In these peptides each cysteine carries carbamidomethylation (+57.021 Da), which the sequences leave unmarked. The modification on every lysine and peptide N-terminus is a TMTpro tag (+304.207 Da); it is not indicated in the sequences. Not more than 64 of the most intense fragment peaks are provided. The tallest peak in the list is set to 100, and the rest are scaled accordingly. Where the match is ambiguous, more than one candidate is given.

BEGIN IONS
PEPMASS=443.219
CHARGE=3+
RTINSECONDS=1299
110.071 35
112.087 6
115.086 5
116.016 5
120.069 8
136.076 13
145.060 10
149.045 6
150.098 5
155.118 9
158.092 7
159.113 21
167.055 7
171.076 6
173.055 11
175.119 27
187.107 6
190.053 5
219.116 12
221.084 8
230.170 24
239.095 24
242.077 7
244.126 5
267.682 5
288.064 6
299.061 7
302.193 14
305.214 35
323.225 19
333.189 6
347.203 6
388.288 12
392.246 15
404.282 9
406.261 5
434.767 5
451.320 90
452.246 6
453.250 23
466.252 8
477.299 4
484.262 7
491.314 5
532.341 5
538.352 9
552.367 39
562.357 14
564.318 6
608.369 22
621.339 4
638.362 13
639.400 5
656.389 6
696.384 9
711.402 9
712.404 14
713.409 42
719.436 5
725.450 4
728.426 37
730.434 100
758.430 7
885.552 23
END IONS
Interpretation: SYCEHTAR
How sure: 90%
Elemental formula: C49[13C]7H87N15[15N]2O18S
Calculated monoisotopic mass: 1326.6311 Da
Matched intensity: 17%
Cleavages seen: 4 of 7
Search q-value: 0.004
Residues whose order the peaks leave open: Y2-E4, T6-A7
Fragment matches: 175.119: y1; 347.203: y3; 484.262: y4; 392.246: b1; 158.092: y1-NH3; 466.252: y4-H2O; 110.071: immonium H; 112.087: immonium R-NH3; 136.076: immonium Y; 305.214: whole tag

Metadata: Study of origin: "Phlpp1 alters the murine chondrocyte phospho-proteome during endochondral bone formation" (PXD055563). The material is from Mus musculus. Experimental condition: material: chondrocytes; extract: total protein (unenriched); fraction: 05. Digestion was done with trypsin. The instrument was Orbitrap Fusion Lumos.